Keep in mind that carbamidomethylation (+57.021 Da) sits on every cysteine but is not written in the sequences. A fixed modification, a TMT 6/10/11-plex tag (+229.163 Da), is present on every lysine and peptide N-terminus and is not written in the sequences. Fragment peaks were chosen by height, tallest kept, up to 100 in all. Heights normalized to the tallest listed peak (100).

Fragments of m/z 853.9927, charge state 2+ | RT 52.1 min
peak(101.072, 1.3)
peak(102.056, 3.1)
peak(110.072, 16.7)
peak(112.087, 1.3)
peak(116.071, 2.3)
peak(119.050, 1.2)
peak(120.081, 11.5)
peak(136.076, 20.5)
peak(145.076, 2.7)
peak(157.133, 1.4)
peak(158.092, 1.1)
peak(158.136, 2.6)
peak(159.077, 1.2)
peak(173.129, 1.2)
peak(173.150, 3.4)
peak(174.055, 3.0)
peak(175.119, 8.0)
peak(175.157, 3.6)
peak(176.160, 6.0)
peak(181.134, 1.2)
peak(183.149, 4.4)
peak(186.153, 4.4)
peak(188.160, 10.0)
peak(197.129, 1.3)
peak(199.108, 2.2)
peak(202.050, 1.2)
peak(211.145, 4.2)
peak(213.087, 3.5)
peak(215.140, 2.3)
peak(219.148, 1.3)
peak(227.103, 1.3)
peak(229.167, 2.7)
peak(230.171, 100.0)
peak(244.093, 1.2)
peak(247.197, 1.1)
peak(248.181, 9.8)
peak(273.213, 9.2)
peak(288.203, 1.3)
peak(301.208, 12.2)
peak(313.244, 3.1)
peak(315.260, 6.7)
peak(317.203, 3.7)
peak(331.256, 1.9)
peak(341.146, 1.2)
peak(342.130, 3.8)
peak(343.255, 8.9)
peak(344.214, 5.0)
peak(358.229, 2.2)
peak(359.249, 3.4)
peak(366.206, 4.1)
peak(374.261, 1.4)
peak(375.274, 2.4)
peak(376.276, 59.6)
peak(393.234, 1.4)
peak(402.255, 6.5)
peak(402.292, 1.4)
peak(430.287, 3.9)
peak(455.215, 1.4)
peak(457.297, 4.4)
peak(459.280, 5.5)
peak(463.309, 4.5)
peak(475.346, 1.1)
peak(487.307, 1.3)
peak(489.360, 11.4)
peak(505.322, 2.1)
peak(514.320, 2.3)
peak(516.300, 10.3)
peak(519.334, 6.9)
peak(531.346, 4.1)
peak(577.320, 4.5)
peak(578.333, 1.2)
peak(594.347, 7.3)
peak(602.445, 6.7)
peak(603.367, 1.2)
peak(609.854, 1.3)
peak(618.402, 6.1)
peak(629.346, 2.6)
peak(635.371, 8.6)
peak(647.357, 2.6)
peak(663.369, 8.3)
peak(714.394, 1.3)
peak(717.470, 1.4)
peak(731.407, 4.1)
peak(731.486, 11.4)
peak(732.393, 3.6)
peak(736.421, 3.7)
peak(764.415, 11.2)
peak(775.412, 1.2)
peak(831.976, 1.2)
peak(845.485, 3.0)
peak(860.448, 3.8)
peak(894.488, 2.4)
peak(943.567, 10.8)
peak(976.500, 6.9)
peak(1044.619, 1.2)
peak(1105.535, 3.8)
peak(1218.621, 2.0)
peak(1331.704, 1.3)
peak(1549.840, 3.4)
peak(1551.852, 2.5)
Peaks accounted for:
imm. E: 102.056
imm. F: 120.081
intact tag: 230.171
a1: 273.213
b1: 301.208
PDE internal: 342.130
y1-NH3: 359.249
a2: 374.261
y1: 376.276
b2: 402.255
PDEL internal: 455.215
b3: 459.280
y2: 489.360
b4: 516.300
y3: 602.445
a5: 635.371
b5: 663.369
y4: 731.486
a6: 736.421
b6: 764.415
precursor-NH3²⁺: 845.485
y6: 943.567
b8: 976.500
y7: 1044.619
b9: 1105.535
b10: 1218.621
b11: 1331.704
Best hit: ATGGFTPDELLK (99%)
Molecular formula: C72[13C]8H129N15[15N]2O23
Monoisotopic mass: 1705.9656 Da
Intensity explained: 56%
Backbone bonds with an ion: 10 of 11
Protein: Ribosomal RNA processing protein 1 homolog A (Rrp1, P56183)
Location: 43-54
Taxon: Mus musculus
Observed mass: 1705.971 Da
Order not shown by the fragments: P7-D8

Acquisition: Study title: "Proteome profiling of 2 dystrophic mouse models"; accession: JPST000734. Sample: Mus musculus. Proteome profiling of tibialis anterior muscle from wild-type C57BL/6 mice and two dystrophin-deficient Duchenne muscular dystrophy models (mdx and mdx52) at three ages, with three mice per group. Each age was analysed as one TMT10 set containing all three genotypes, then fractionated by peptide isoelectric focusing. Recorded for this sample: strain: C57BL/6 background; material: tibialis anterior muscle; health: mixed: healthy and Duchenne muscular dystrophy models; multiplexed genotypes: wild type, mdx, mdx52 (3 mice each); fraction: IEF fraction 41. Protease for the digest: trypsin. Acquisition details: instrument Q Exactive, fragmentation HCD.